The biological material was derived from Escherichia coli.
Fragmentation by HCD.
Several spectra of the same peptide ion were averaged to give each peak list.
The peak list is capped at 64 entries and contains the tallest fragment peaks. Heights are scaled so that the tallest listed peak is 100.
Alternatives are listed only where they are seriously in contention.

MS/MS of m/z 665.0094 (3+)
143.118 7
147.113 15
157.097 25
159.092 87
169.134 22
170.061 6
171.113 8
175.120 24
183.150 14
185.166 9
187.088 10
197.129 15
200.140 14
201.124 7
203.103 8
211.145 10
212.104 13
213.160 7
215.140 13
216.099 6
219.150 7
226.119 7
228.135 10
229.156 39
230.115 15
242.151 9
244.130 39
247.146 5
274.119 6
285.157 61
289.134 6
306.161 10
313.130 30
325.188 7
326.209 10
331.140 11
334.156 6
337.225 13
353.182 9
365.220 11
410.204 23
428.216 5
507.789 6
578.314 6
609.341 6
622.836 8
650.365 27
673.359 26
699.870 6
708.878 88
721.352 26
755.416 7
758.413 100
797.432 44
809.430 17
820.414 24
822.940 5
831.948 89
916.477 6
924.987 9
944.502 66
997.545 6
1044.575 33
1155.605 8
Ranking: {"GSWFVATTEELAELQRR": "near certain, 99%"}
Mods: none | Formula: C88H137N25O28 | Theoretical neutral mass: 1992.0065 Da | From protein: tRNA pseudouridine synthase D (truD, Q57261) | Location: 231-247 | Organism: Escherichia coli | Order taken from the database: G1-S2, T8-E9, E10-R16
Labelled peaks:
175.120: y1
507.789: y8^2+
622.836: y10^2+
673.359: y11^2+
708.878: y12^2+
758.413: y13^2+
831.948: y14^2+
924.987: y15^2+
331.140: b3
755.416: y6-NH3
997.545: y8-NH3
699.870: y12-H2O^2+
822.940: y14-H2O^2+
916.477: y15-NH3^2+
313.130: b3-H2O
159.092: W immonium